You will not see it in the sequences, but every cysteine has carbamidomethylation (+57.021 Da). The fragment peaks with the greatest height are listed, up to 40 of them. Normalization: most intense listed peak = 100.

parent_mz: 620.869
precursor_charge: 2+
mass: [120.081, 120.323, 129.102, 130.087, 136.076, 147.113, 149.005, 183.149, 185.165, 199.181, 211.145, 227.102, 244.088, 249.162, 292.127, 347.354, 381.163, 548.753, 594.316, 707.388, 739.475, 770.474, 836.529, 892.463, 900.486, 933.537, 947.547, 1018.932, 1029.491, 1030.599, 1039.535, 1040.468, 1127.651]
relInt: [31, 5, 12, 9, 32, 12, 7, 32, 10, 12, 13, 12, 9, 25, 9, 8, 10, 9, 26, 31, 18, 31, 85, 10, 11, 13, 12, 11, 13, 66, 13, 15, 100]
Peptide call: LPPYPIIVNSK (secure, 99%)
Modifications: none | Theoretical neutral mass: 1239.7227 Da | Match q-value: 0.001 | Protein: Uncharacterized protein LOC113499007 (LOC113499007, A0A7E5W3B1) | Taxon: Trichoplusia ni | Observed mass: 1239.723 Da
Assignments: y1 (147.11); y7 (770.47); y8 (933.54); y9 (1030.60); y10 (1127.65); b2 (211.15); y1-H2O (129.10); y1-NH3 (130.09); a2 (183.15); Imm-Y (136.08)

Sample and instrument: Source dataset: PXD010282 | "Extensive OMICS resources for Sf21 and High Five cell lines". Species listed for the study: Spodoptera frugiperda and Trichoplusia ni. Sample conditions: strain: High Five; material: cells; extract: tryptic peptides, high pH reversed-phase prefractionated; method: MaxQuant Andromeda peak list, HCD FTMS. Protein digestion was performed with trypsin. Note that fragments of known charge are reported as if singly charged.